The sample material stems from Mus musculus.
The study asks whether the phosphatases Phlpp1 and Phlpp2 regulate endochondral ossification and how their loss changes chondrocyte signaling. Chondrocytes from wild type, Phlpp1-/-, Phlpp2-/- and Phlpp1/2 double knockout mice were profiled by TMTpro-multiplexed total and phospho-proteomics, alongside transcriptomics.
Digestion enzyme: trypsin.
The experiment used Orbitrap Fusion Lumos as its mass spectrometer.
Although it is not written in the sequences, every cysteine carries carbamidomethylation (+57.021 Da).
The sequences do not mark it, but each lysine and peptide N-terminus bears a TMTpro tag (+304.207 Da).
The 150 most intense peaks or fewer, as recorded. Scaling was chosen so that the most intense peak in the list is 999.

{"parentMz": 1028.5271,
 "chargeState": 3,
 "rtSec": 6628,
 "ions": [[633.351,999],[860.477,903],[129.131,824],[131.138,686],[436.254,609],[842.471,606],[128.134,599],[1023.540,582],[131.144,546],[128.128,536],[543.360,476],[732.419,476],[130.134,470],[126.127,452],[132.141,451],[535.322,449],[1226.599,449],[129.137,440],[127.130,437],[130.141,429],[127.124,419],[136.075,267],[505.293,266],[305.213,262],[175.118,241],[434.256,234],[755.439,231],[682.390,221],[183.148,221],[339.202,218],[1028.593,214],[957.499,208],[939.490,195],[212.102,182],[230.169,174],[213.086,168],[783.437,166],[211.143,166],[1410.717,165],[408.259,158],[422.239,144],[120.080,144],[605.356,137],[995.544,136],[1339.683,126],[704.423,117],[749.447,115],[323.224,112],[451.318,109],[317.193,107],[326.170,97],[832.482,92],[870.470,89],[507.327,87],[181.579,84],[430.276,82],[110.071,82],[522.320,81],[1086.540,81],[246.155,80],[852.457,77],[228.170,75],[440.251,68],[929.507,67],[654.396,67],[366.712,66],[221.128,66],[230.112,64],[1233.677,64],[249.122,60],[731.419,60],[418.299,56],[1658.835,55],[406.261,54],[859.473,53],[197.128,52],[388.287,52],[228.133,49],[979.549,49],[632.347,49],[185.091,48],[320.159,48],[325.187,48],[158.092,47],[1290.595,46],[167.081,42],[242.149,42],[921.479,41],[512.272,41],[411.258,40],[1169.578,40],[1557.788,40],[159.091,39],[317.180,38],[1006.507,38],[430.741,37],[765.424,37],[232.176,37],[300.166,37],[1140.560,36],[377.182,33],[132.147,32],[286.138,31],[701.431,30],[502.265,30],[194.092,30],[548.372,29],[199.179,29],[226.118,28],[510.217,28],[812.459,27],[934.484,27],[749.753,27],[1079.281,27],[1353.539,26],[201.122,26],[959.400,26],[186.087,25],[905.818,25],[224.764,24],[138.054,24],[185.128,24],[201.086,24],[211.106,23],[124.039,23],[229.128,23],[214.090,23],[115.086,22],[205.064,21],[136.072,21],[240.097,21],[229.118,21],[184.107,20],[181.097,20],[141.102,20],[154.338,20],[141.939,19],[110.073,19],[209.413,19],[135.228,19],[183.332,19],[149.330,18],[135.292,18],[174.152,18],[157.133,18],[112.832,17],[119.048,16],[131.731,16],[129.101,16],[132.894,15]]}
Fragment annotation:
175.118: y1
246.155: y2
317.193: y3
430.276: y4
543.360: y5
755.439: y7
842.471: y8
957.499: y9
1086.540: y10
1290.595: y12
434.256: b1
505.293: b2
633.351: b3
732.419: b4
860.477: b5
1023.540: b6
1233.677: b8
158.092: y1-NH3
229.128: y2-NH3
300.166: y3-NH3
939.490: y9-H2O
1169.578: y11-CH4SO
1226.599: y12-CH4SO
1339.683: y13-CH4SO
1410.717: y14-CH4SO
1557.788: y15-CH4SO
1658.835: y16-CH4SO
1006.507: b6-NH3
406.261: a1
605.356: a3
704.423: a4
832.482: a5
995.544: a6
157.133: internal-AI-CO
167.081: internal-SP-H2O
183.148: internal-PL-CO
185.091: internal-SP
185.128: internal-AI
201.122: internal-DL-CO
205.064: internal-GM(+15.99)
211.143: internal-PL
212.102: internal-QT-H2O
213.086: internal-PD
221.128: internal-TF-CO
228.133: internal-QV
229.118: internal-DL
230.112: internal-QT
242.149: internal-LQ
249.122: internal-TF
320.159: internal-TFA
326.170: internal-PDL
339.202: internal-PLQ
377.182: internal-QTF
440.251: internal-PLQT
502.265: internal-QYPL
120.080: imm(F)
136.075: imm(Y)
305.213: whole tag
126.127: tag reporter
127.124: tag reporter
127.130: tag reporter
128.128: tag reporter
128.134: tag reporter
129.131: tag reporter
129.137: tag reporter
130.134: tag reporter
130.141: tag reporter
131.138: tag reporter
131.144: tag reporter
132.141: tag reporter
132.147: tag reporter
214.090: internal-PD isotope
Putative IDs:
- EAQVQYPLQTFAIGM(+15.99)EDSPDLLAAR (0.99)
Modifications: oxidation on M15 | Calculated monoisotopic mass: 3082.5606 Da | Intensity explained: 77% | Bond coverage: 17 of 24 | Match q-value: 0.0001 | Protein match: Asparagine synthetase [glutamine-hydrolyzing] (Asns, Q61024) | Residues: 276-300 | Organism: Mus musculus | Residues whose order the peaks leave open: P7-L8, Q9-I13, G14-M15, P19-D20